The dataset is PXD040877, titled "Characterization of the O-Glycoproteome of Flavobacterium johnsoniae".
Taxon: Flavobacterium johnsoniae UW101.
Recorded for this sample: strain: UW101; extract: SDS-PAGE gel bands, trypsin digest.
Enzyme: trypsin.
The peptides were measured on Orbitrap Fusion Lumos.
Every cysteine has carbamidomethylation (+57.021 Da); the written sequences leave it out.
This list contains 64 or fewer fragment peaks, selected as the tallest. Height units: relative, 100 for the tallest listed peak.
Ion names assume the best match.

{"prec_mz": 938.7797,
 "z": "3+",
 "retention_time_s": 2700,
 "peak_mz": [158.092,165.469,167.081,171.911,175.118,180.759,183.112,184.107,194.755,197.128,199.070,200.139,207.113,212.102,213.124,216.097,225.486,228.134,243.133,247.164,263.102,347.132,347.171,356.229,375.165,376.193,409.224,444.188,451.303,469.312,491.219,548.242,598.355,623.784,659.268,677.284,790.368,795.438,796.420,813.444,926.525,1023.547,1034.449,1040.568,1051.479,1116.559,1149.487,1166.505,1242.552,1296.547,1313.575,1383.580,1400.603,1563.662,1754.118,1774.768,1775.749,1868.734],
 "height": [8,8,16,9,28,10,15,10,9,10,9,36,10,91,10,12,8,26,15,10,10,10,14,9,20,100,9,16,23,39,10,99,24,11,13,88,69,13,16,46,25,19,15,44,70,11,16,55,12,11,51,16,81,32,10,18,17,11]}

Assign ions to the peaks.
175.118 -> y1 +R; 376.193 -> y3 +SN; 491.219 -> y4 +D; 548.242 -> y5 +G; 677.284 -> y6 +E; 790.368 -> y7 +L; 1051.479 -> y9 +NF; 1166.505 -> y10 +D; 1313.575 -> y11 +F; 1400.603 -> y12 +S; 1563.662 -> y13 +Y; 1774.768 -> y15 +PN; 228.134 -> b2 +NL; 356.229 -> b3 +K; 469.312 -> b4 +I; 598.355 -> b5 +E; 813.444 -> b7 +SQ; 926.525 -> b8 +L; 1040.568 -> b9 +N; 158.092 -> y1-17; 659.268 -> y6-18; 1034.449 -> y9-17; 1149.487 -> y10-17; 1296.547 -> y11-17; 1383.580 -> y12-17; 451.303 -> b4-18; 795.438 -> b7-18; 796.420 -> b7-17; 1023.547 -> b9-17; 200.139 -> a2; 184.107 -> internal-NP-28; 212.102 -> internal-NP; 216.097 -> internal-SQ; 243.133 -> internal-IE; 263.102 -> internal-FD; 375.165 -> internal-PNY

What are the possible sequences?
NLKIESQLNPNYSFDNFLEGDSNR
Estimated probability: 99%
Lower-ranked matches: none close